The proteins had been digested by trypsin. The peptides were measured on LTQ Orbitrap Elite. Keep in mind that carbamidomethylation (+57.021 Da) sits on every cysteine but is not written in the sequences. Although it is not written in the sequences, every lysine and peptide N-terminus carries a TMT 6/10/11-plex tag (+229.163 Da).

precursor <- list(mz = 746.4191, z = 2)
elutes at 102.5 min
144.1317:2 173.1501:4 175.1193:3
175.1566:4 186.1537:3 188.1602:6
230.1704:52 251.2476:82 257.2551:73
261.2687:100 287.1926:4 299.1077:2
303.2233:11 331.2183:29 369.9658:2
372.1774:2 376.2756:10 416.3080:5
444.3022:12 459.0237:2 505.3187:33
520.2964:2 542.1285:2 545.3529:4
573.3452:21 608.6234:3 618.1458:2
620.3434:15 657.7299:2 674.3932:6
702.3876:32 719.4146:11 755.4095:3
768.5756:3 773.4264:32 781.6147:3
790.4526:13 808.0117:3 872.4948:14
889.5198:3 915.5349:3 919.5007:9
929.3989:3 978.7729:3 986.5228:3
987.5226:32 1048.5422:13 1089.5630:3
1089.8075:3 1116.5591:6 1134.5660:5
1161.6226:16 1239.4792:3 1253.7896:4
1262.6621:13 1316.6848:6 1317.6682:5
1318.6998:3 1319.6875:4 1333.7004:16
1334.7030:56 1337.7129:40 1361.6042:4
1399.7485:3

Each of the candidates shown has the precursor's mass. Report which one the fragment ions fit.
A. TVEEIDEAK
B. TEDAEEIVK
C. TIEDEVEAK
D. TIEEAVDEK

Option D: TIEEAVDEK. Matches (b and y ions) = 4 for A, 4 for B, 8 for C and 16 for D.

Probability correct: 99%
What each peak is:
whole tag 230.1704
a1+ 303.2233
b1+ 331.2183
IEE internal 372.1774
y1+ 376.2756
a2+ 416.3080
b2+ 444.3022
y2+ 505.3187
a3+ 545.3529
b3+ 573.3452
y3+ 620.3434
a4+ 674.3932
b4+ 702.3876
y4+ 719.4146
b5-H2O+ 755.4095
b5+ 773.4264
y5+ 790.4526
b6+ 872.4948
y6+ 919.5007
b7+ 987.5226
y7+ 1048.5422
b8+ 1116.5591
y8+ 1161.6226